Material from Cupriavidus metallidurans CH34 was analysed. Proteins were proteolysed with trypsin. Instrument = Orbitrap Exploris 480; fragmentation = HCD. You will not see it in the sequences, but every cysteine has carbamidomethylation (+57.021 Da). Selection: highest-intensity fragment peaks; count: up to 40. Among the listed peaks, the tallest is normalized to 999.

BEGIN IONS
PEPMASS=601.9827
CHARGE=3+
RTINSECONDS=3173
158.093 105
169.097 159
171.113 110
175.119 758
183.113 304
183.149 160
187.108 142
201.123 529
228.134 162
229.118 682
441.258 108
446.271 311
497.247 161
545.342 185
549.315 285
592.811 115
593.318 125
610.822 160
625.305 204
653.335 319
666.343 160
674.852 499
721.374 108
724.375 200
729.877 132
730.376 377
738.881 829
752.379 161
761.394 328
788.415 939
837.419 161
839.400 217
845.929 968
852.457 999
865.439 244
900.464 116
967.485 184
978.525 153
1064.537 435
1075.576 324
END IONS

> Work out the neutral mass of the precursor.
In daltons, 1802.926, from (m/z − 1.00728) × 3.

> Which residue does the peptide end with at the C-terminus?
R (arginine).

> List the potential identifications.
LDVQQRPN(deam)GSYVATVR
ID confidence: confident, 99%

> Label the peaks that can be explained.
y1-17 at 158.093, VA internal at 171.113, y1 at 175.119, a2 at 201.123, VQ internal at 228.134, b2 at 229.118, y4 at 446.271, QRPN(deam) internal at 497.247, y5 at 545.342, y11(2+) at 610.822, y12-17(2+) at 666.343, y12(2+) at 674.852, y13-18(2+) at 729.877, y13(2+) at 738.881, y14(2+) at 788.415, y15-17(2+) at 837.419, y15(2+) at 845.929, y8 at 852.457, y9 at 967.485, y10 at 1064.537

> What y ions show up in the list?
y1, y4, y5, y8, y9, y10, y11, y12, y13, y14 and y15.

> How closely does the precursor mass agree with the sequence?
The error is -0.7 ppm relative to the theoretical m/z of 601.9831.

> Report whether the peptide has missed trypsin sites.
None present.

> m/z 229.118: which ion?
It is b2 at m/z 229.118: the first 2 residues (LD), charge 1+.